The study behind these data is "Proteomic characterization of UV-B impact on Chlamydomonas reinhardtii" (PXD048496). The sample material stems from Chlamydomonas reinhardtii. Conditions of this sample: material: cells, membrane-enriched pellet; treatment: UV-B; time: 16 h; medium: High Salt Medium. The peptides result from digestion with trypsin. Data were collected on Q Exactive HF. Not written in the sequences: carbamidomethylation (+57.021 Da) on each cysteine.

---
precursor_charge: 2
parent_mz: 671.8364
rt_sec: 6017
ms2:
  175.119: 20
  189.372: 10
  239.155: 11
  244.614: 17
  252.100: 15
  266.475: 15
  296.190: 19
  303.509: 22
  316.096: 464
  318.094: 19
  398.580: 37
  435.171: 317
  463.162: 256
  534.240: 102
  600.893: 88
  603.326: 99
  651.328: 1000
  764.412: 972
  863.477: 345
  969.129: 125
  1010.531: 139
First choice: QGM(+15.99)FVLPFMTR
Probability: 99%
Formula: C61H95N15O15S2
Monoisotopic mass: 1341.6573 Da
Matched intensity: 75%
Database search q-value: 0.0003
Organism: Chlamydomonas reinhardtii
Neutral mass: 1341.658 Da
Explained peaks: 175.119 y1, 651.328 y5, 764.412 y6, 863.477 y7, 316.096 b3-17, 463.162 b4-17